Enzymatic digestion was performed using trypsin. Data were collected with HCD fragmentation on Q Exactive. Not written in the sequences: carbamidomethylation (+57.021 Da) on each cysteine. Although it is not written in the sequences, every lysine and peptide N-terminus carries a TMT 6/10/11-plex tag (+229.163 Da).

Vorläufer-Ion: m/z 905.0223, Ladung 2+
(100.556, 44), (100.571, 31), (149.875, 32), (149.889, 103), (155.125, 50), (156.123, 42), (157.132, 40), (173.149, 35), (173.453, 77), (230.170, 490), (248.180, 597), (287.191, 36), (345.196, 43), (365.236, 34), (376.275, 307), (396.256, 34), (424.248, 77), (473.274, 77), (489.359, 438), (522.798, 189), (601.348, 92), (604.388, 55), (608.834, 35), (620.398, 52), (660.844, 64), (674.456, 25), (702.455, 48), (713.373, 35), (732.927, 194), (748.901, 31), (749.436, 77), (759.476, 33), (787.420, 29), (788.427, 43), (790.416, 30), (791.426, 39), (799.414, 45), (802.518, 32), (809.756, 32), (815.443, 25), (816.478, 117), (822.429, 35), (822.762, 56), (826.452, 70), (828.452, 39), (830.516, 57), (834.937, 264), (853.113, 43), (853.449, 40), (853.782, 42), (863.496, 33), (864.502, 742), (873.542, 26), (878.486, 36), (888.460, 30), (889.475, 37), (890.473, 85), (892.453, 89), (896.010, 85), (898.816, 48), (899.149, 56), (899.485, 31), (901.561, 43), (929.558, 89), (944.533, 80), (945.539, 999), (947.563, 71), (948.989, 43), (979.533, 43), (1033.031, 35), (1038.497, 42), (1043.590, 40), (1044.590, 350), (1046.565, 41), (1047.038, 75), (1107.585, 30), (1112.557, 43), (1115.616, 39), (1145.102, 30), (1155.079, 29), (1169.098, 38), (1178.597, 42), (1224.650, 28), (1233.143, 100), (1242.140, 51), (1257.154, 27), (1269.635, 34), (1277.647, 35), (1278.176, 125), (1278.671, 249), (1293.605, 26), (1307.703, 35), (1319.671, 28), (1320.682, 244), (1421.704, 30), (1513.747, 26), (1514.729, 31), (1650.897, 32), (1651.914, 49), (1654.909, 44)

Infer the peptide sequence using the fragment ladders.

The precursor ion (m/z 905.0223, charge 2+) has a neutral mass of 1808.030 Da.

The y series is read from the C-terminus and starts from water plus a proton (19.018):
y1 376.275: +357.257 = K(+229.16)
y2 489.359: +113.084 = L/I
y3 604.388: +115.029 = D
y5 864.502: +260.114 = a gap, perhaps L/I + M(+15.99), or P + Y
y6 979.533: +115.031 = D
y ion 1107.585: +128.052 = a gap, perhaps Q, or A + G
Step from the final y ion to the whole peptide (MH+): 701.45 = a gap, perhaps D + K(+229.16), after taking off the terminal +229.16

b series from the N-terminal end, starting value H+ (1.007):
b1 345.196: +344.189 = D with the terminal +229.16
b2 702.455: +357.259 = K(+229.16)
b3 759.476: +57.021 = G
b4 830.516: +71.040 = A
b5 945.539: +115.023 = D
b ion 1320.682: +375.143 = a gap of unknown composition
Step from the last b ion to MH+ less water: 470.34 = a gap, perhaps K(+229.16) + L/I

From these steps alone: DKGAD<260.114>DLK. Leu and Ile weigh the same, so both are written L.

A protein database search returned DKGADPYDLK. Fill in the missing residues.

260.114: PY, 260.116 by calculation
Whole peptide: calculated 1808.029 Da, measured 1808.030.

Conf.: 99%
Fragment ions: 376.275 y1, 489.359 y2, 604.388 y3, 864.502 y5, 979.533 y6, 1107.585 y8, 732.927 y9^2, 345.196 b1, 702.455 b2, 759.476 b3, 830.516 b4, 945.539 b5, 473.274 b5^2, 1320.682 b8, 660.844 b8^2, 749.436 y4-H2O, 674.456 a2, 802.518 a4, 896.010 precursor-H2O^2, 601.348 int(KGAD), 230.170 tag ion